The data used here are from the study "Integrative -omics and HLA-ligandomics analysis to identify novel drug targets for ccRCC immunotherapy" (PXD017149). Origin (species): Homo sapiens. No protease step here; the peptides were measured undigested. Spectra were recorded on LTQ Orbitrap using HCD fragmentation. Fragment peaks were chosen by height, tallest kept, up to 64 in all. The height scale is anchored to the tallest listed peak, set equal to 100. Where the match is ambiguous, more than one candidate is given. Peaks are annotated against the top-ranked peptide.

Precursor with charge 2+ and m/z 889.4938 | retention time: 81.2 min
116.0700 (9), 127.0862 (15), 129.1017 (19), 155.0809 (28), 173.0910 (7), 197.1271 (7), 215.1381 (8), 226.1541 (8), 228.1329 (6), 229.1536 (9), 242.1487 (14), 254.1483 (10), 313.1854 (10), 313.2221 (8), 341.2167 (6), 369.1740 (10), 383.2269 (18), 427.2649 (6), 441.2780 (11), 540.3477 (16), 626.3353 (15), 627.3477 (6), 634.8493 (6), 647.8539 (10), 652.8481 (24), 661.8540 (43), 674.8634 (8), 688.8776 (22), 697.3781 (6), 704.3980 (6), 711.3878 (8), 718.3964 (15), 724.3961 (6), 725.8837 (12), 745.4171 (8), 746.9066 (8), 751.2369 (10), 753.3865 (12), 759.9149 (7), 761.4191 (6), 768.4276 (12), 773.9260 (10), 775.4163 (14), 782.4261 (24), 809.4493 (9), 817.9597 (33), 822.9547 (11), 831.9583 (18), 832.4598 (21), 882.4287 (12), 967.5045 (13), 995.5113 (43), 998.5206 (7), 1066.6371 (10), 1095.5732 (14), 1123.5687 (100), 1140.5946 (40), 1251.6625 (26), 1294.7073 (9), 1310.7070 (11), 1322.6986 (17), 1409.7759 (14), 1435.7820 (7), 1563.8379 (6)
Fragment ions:
116.0700 y1
127.0862 a2
155.0809 b2
197.1271 y2-H2O
215.1381 y2
226.1541 a3
228.1329 internal GAV
242.1487 internal LQ
254.1483 b3
313.1854 internal AIGA
313.2221 internal KAI
341.2167 internal IGAV
369.1740 b4
441.2780 internal LQKA
626.3353 b11++
652.8481 b12-H2O++
661.8540 b12++
718.3964 b13++
746.9066 b14++
753.3865 b7
782.4261 b15++
822.9547 b16-H2O++
831.9583 b16++
832.4598 b16++ isotope
882.4287 b8
995.5113 b9
1095.5732 a10
1123.5687 b10
1251.6625 b11
1294.7073 a12
1322.6986 b12
1435.7820 b13
1563.8379 b15
Peptide matches:
#1 GPVDEVRELQKAIGAVP (prob. 99%)
Modifications: none | Formula: C78H132N22O25 | Theoretical neutral mass: 1776.9734 Da | Precursor error: -0.2 ppm | Matched intensity: 61% | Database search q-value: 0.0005 | Protein: Cathepsin D (CTSD, P07339) | Position in protein: 303-319 | Measured neutral mass: 1776.973 Da